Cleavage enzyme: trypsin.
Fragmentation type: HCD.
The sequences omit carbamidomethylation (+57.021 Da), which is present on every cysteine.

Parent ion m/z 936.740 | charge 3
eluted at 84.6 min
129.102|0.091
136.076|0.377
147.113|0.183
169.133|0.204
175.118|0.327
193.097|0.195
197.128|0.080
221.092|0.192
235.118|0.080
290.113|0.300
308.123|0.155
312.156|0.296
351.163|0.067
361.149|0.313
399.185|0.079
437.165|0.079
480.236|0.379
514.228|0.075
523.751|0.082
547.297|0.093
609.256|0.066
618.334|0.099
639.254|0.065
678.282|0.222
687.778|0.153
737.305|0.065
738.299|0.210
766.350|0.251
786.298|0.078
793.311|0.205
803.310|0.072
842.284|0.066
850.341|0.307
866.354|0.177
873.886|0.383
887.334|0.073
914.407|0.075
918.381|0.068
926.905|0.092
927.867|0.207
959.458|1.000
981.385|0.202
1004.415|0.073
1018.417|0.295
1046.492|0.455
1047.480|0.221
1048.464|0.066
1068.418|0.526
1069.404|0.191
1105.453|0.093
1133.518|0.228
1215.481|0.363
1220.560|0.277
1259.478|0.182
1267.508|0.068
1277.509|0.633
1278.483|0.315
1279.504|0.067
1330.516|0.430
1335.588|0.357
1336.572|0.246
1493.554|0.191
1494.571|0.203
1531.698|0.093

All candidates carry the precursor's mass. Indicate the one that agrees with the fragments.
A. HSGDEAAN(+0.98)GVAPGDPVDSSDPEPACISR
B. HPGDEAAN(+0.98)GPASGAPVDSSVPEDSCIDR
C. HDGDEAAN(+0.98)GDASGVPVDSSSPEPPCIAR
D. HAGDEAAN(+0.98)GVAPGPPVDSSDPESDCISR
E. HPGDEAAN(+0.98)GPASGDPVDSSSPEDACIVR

Answer: E

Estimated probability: 0.99
Fragment matches:
mz,ion
169.133,int(PV-CO)
175.118,y1+
197.128,int(PV)
235.118,b2+
312.156,int(DPV)
399.185,int(PVDS)
480.236,y8++
523.751,y9++
547.297,y4+
618.334,y5+
639.254,b14++
678.282,b7+
687.778,b15++
737.305,b16++
766.350,y14++
793.311,b8+
850.341,b9+
959.458,y8+
1018.417,b11+
1046.492,y9+
1105.453,b12+
1133.518,y10+
1220.560,y11+
1259.478,b14-H2O+
1277.509,b14+
1335.588,y12+
1531.698,y14+